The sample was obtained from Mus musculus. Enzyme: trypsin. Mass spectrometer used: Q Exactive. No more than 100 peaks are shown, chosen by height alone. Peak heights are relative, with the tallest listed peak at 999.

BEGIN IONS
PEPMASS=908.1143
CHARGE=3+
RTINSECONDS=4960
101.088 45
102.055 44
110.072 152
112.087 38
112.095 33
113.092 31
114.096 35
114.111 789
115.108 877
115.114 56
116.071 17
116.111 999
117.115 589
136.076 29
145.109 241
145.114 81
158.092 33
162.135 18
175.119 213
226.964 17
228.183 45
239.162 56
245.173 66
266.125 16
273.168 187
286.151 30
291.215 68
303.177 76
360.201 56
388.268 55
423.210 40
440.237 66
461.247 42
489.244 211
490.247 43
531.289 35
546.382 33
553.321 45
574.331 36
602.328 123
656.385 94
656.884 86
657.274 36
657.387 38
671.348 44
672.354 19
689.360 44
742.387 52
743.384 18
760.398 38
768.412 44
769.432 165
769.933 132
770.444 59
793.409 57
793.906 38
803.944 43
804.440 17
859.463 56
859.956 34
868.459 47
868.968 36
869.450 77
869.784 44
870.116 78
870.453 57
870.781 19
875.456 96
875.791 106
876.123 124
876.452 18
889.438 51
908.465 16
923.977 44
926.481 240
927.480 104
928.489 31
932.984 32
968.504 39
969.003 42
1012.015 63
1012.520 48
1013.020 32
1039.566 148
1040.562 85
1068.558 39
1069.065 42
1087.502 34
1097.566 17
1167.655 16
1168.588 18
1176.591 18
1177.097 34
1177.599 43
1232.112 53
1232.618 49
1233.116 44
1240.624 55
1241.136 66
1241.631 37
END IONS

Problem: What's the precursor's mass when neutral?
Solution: Result 2721.321 Da; calc: (m/z − 1.00728) × 3.

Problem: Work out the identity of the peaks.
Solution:
m/z 175.119: y1 +R
m/z 303.177: y2 +Q
m/z 440.237: y3 +H
m/z 553.321: y4 +L
m/z 768.412: y6 +SQ
m/z 926.481: y8 +GT
m/z 1039.566: y9 +L
m/z 656.385: y10++ +K[iTRAQ4plex]
m/z 769.432: y12++ +PE
m/z 273.168: b1 +[iTRAQ4plex]-Q
m/z 360.201: b2 +S
m/z 489.244: b3 +E
m/z 602.328: b4 +L
m/z 689.360: b5 +S
m/z 760.398: b6 +A
m/z 889.438: b7 +E
m/z 158.092: y1-NH3
m/z 286.151: y2-NH3
m/z 423.210: y3-NH3
m/z 803.944: y13-H3PO4++
m/z 868.459: y14-H3PO4++
m/z 932.984: y15-H3PO4++
m/z 968.504: y16-H3PO4++
m/z 1012.015: y17-H3PO4++
m/z 1068.558: y18-H3PO4++
m/z 1176.591: y20-H3PO4++
m/z 671.348: b5-H2O
m/z 742.387: b6-H2O
m/z 1087.502: b9-H3PO4
m/z 793.409: b12-H3PO4++
m/z 245.173: a1
m/z 461.247: a3
m/z 574.331: a4
m/z 875.456: precursor-H3PO4+++
m/z 266.125: HQ internal
m/z 102.055: imm E
m/z 110.072: imm H
m/z 112.087: imm R-NH3
m/z 145.109: whole tag
m/z 114.111: tag reporter
m/z 115.108: tag reporter
m/z 115.114: tag reporter
m/z 116.111: tag reporter
m/z 117.115: tag reporter
m/z 490.247: b3 M+1
m/z 656.884: y10++ M+1
m/z 657.387: y10++ M+2
m/z 672.354: b5-H2O M+1
m/z 743.384: b6-H2O M+1
m/z 769.933: y12++ M+1
m/z 793.906: b12-H3PO4++ M+1
m/z 804.440: y13-H3PO4++ M+1
m/z 868.968: y14-H3PO4++ M+1
m/z 875.791: precursor-H3PO4+++ M+1
m/z 876.123: precursor-H3PO4+++ M+2
m/z 876.452: precursor-H3PO4+++ M+3
m/z 927.480: y8 M+1
m/z 928.489: y8 M+2
m/z 969.003: y16-H3PO4++ M+1
m/z 1012.520: y17-H3PO4++ M+1
m/z 1013.020: y17-H3PO4++ M+2
m/z 1040.562: y9 M+1
m/z 1069.065: y18-H3PO4++ M+1
m/z 1177.097: y20-H3PO4++ M+1
m/z 1177.599: y20-H3PO4++ M+2

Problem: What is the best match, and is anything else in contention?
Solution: [iTRAQ4plex]-QSELSAEES[Phospho]PEK[iTRAQ4plex]LGTSQLHQR
How sure: 0.99